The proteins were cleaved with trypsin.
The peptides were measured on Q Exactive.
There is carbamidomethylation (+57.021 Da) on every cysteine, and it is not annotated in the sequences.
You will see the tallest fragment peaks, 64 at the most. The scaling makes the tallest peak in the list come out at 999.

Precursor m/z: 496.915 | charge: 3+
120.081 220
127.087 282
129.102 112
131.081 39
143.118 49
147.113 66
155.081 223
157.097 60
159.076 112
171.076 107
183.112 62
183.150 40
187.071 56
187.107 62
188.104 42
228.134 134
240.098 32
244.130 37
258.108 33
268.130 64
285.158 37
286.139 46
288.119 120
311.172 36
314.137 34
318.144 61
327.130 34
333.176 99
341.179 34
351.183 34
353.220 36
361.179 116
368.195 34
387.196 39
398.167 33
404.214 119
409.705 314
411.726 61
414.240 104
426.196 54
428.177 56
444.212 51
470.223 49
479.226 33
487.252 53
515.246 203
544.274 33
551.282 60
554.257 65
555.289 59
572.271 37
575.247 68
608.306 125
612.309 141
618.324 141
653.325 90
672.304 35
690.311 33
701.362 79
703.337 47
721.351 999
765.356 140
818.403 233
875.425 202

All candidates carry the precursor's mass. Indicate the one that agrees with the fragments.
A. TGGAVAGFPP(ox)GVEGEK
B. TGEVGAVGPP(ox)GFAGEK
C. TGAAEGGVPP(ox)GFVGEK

Chosen: B (TGEVGAVGPP(ox)GFAGEK).

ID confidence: 90%
Assigned peaks:
- 147.113: y1
- 333.176: y3
- 404.214: y4
- 551.282: y5
- 608.306: y6
- 721.351: y7
- 361.179: y7++
- 818.403: y8
- 409.705: y8++
- 875.425: y9
- 159.076: b2
- 288.119: b3
- 444.212: b5
- 515.246: b6
- 129.102: y1-H2O
- 703.337: y7-H2O
- 426.196: b5-H2O
- 653.325: b8-H2O
- 131.081: a2
- 487.252: a6
- 127.087: int(GP-CO)
- 155.081: int(GP)
- 157.097: int(VG)
- 171.076: int(P(ox)G)
- 187.071: int(GE)
- 228.134: int(VGA)
- 240.098: int(AGE-H2O)
- 258.108: int(AGE)
- 268.130: int(GPP(ox))
- 285.158: int(GAVG)
- 286.139: int(GEV)
- 318.144: int(P(ox)GF)
- 575.247: int(P(ox)GFAGE)
- 120.081: immonium F